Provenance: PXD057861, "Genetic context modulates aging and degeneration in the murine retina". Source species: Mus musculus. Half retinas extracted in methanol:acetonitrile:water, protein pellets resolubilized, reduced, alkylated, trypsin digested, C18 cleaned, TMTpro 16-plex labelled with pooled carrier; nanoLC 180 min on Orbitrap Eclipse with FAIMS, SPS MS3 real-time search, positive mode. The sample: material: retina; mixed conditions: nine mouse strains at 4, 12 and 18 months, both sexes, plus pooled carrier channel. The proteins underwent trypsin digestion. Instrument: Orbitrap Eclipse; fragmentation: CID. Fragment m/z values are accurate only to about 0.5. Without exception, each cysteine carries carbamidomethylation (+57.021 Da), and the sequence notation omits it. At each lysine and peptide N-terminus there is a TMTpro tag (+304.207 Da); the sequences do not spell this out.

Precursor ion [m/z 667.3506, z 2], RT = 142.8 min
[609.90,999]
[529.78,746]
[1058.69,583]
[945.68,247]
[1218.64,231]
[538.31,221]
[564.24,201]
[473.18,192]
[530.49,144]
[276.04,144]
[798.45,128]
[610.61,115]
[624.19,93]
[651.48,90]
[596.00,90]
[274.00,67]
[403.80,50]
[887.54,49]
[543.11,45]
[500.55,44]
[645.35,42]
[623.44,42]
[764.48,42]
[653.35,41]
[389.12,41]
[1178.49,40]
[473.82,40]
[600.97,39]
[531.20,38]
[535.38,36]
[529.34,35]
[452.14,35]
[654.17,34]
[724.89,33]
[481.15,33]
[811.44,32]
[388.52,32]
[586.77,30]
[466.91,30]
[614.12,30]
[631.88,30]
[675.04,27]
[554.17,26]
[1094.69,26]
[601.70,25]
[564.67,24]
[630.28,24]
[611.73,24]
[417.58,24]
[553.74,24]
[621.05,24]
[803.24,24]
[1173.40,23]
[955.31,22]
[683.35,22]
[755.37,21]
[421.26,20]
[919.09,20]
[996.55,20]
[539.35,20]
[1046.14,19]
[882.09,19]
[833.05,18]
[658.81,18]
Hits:
1. FAQFFLCP (99%)
Monoisotopic mass: 1332.6861 Da
Precursor mass error: +0.4 ppm
Matched intensity: 27%
Bonds covered: 6 of 7
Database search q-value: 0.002
From protein: Insulin-degrading enzyme (Ide, Q9JHR7)
Location: 165-172
Protein's organism: Mus musculus
Precursor neutral mass: 1332.687 Da
Residues the ladder does not order: F1-A2
Ions assigned:
ion	m/z
y2+	276.04
y3+	389.12
a3+	623.44
b3+	651.48
y5+	683.35
b4+	798.45
y6+	811.44
b5+	945.68
b6+	1058.69
b7+	1218.64